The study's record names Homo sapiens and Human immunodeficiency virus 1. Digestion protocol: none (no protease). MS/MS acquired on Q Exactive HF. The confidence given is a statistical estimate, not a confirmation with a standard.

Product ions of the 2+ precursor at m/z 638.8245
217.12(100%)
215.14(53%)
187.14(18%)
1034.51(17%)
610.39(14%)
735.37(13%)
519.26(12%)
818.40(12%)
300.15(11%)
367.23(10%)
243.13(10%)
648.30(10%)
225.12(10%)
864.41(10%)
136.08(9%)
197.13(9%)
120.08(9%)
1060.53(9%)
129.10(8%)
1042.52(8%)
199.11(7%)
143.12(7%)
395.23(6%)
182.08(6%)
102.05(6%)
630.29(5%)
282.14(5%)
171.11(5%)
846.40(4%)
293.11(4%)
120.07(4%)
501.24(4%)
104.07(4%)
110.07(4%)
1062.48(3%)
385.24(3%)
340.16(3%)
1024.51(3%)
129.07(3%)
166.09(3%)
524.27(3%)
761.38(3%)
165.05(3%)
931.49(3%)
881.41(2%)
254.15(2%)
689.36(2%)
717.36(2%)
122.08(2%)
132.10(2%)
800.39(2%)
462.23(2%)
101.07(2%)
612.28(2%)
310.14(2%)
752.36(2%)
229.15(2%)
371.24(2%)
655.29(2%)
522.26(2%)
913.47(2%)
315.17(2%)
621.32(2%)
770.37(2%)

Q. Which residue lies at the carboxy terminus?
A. Threonine, i.e. T.

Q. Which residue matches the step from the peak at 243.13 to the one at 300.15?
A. Difference 57.02, in line with glycine (G) (residue mass 57.02).

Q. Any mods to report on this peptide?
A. No reportable modification.

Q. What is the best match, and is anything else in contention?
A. EIGLEGKGFEPT
Estimated probability: 98%

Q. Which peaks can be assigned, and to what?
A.
120.07  y1
217.12  y2
735.37  y7
864.41  y8
1034.51  y10
243.13  b2
300.15  b3
931.49  b9
1060.53  b10
199.11  y2-H2O
717.36  y7-H2O
846.40  y8-H2O
225.12  b2-H2O
282.14  b3-H2O
395.23  b4-H2O
524.27  b5-H2O
913.47  b9-H2O
1042.52  b10-H2O
522.26  b10-NH3^2+
102.05  a1
215.14  a2
143.12  internal IG-CO
171.11  internal IG
315.17  internal EGK
462.23  internal KGFE
120.08  Imm-F

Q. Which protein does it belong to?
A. Apolipoprotein B-100 (APOB, P04114, Homo sapiens), residues 689 to 700.

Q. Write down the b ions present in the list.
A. b2, b3, b9 and b10.

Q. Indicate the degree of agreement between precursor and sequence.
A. Since the calculated m/z is 638.8246, the error works out to -0.2 ppm.

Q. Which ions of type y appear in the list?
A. y1, y2, y7, y8 and y10.